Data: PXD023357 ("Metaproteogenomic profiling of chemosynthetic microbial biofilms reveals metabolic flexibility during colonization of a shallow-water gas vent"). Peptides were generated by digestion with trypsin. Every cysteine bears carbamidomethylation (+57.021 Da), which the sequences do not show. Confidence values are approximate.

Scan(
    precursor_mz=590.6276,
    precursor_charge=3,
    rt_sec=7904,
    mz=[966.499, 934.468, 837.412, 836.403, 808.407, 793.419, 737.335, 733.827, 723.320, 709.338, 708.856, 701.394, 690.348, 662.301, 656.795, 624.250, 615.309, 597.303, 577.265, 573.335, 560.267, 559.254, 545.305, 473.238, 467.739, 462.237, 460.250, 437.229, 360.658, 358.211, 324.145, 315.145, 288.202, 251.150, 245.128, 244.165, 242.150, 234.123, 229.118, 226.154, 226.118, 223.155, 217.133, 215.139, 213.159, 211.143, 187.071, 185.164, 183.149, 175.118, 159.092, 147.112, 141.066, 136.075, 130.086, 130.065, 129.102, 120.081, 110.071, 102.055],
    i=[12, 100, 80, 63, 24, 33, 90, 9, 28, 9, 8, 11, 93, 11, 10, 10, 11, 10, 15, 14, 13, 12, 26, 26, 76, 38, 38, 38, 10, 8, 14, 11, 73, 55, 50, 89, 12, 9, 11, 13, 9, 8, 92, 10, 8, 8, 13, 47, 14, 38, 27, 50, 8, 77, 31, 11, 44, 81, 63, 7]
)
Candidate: IHWQDGVPFIDSMPK [99%]
Theoretical neutral mass: 1768.8607 Da; Explained intensity: 71%; Bond coverage: 10 of 14; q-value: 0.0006; Precursor neutral mass: 1768.861 Da
Matched peaks: 110.071 -> imm H, 120.081 -> imm F, 129.102 -> y1-H2O, 130.086 -> y1-NH3, 147.112 -> y1, 159.092 -> imm W, 217.133 -> internal PF-CO, 223.155 -> a2, 226.154 -> y2-H2O, 229.118 -> internal ID, 244.165 -> y2, 245.128 -> internal PF, 251.150 -> b2, 315.145 -> internal WQ, 324.145 -> internal HW, 358.211 -> internal PFI, 360.658 -> b6-NH3^2, 437.229 -> b3, 462.237 -> y4, 467.739 -> y8^2, 473.238 -> internal PFID, 559.254 -> y5-H2O, 560.267 -> internal PFIDS, 577.265 -> y5, 597.303 -> b10^2, 662.301 -> b5-H2O, 690.348 -> y6, 709.338 -> a6, 737.335 -> b6, 808.407 -> a7, 836.403 -> b7, 837.412 -> y7, 934.468 -> y8